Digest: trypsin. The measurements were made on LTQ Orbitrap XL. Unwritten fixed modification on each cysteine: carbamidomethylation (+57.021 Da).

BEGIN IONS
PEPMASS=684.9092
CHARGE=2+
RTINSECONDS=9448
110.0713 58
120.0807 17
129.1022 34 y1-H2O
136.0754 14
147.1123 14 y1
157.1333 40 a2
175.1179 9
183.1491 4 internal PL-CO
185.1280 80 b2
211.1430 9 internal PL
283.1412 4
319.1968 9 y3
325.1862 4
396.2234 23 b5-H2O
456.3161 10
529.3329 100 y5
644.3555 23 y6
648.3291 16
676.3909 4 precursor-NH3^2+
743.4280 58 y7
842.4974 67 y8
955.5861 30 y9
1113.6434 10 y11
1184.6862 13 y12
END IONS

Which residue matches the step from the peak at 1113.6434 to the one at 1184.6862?
That is a gap of 71.0428, so it matches alanine (A) (residue mass 71.0371).

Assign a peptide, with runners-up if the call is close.
* LAAGTLVVDPLTAK - 0.99

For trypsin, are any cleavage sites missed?
None were missed.

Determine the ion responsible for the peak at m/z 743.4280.
m/z 743.4280 is y7: the last 7 residues (VDPLTAK), charge 1+.